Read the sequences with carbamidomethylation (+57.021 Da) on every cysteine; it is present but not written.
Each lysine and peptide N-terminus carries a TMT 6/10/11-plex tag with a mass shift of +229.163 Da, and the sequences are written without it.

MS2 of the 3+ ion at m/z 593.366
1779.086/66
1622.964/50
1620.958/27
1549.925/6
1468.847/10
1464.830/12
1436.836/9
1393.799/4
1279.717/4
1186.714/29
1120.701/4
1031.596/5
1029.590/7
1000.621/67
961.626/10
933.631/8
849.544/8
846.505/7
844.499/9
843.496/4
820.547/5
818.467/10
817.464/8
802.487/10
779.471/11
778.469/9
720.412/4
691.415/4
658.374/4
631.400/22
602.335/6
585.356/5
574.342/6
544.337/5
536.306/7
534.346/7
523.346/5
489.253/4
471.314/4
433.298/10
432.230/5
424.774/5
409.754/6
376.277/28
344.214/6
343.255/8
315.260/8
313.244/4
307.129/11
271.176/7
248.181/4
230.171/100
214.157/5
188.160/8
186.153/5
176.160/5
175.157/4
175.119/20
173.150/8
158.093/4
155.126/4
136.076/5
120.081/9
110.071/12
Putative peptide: LGAKGDFPTGK
Assignment confidence: 99%
Monoisotopic mass: 1777.0707 Da; Intensity explained: 35%; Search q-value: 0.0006; Species: Homo sapiens
Fragment ions: 120.08 imm(F), 230.17 cleaved tag, 315.26 a1, 343.26 b1, 376.28 y1, 433.30 y2, 471.31 b3, 534.35 y3, 631.40 y4, 778.47 y5, 1000.62 b6

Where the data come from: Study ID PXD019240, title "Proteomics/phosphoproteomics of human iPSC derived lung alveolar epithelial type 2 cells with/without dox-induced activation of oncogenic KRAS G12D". The sample was sourced from Homo sapiens. Recorded for this sample: strain: iPSC line with NKX2-1 GFP and SFTPC tdTomato reporters; material: iPSC-derived alveolar epithelial type 2 cells; genotype: doxycycline-inducible KRAS G12D in AAVS1; extract: whole proteome; tmt mix: doxycycline vs vehicle. The peptides result from digestion with trypsin. Instrument: Q Exactive HF-X. Fragments with a clear isotope pattern were recalculated as singly charged ions.